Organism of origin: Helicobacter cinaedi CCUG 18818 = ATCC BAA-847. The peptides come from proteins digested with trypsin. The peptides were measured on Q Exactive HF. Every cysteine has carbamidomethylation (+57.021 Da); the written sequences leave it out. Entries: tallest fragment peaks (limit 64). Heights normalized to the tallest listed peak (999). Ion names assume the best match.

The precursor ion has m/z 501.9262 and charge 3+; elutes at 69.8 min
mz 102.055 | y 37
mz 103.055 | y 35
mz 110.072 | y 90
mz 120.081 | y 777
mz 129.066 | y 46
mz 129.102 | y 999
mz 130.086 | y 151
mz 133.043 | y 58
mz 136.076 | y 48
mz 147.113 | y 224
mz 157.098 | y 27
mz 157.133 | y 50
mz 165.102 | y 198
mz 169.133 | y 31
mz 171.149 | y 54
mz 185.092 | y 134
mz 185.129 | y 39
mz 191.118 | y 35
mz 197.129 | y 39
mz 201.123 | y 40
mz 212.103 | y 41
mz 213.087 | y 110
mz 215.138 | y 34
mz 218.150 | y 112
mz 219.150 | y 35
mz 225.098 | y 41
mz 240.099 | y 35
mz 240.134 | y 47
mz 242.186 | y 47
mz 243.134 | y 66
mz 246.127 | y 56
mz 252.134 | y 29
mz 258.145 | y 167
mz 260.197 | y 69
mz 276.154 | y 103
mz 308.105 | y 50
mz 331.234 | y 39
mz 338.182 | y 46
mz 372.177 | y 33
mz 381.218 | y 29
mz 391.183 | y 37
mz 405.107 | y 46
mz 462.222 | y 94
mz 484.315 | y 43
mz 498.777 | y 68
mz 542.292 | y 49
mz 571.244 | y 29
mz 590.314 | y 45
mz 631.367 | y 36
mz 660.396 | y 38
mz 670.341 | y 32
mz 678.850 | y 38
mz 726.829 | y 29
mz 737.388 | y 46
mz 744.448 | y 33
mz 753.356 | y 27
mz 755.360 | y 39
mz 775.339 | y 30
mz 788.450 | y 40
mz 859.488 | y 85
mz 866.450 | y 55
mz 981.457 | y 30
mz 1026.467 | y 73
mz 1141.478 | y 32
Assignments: 102.06: imm. E, 110.07: imm. H, 120.08: imm. F, 129.10: y1-H2O, 130.09: y1-NH3, 133.04: imm. C(cam), 147.11: y1, 201.12: y2-NH3, 218.15: y2, 308.11: b2, 331.23: y3, 338.18: int LSH, 498.78: y9 2+, 542.29: y10 2+, 660.40: y6, 670.34: y12-NH3 2+, 678.85: y12 2+, 788.45: y7, 859.49: y8
Top candidate: FCLSHAQSLEIAK, confident, 99%
Formula: C66H106N18O20S; Monoisotopic mass: 1502.7551 Da; Mass error: +1.1 ppm; Intensity explained: 55%; Cleavages seen: 10 of 12; Source protein: Selenocysteine-specific elongation factor (selB, A0AAI8MP16); Location: 433-445; Order taken from the database: S8-E10